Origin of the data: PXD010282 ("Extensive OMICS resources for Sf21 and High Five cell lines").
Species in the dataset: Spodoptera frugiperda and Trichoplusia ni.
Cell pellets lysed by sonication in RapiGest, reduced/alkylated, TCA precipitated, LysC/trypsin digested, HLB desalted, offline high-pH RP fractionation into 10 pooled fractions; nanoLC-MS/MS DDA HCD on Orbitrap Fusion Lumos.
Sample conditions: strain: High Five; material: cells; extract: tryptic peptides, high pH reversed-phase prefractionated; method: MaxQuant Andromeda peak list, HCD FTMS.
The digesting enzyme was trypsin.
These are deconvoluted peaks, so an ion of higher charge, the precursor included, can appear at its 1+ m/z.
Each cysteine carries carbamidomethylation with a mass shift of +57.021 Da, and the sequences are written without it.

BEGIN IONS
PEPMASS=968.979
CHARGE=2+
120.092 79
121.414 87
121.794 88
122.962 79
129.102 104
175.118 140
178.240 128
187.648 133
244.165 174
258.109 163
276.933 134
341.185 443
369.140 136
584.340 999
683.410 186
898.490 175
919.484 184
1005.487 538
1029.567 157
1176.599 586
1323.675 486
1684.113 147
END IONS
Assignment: VEQEQFFMSQVPDKPK
ID confidence: 0.90
PTMs: none
Calculated monoisotopic mass: 1935.9400 Da
Matched intensity: 62%
Backbone bonds with an ion: 6 of 15
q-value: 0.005
Observed mass: 1935.943 Da
Residues whose order the peaks leave open: V1-Q5, F7-M8, S9-Q10, P12-K14, P15-K16
Matched peaks: 584.340 = y5, 1176.599 = y10, 1323.675 = y11, 341.185 = int. PDK, 683.410 = y6, 898.490 = y8, 244.165 = y2, 258.109 = int. EQ, 129.102 = y1-H2O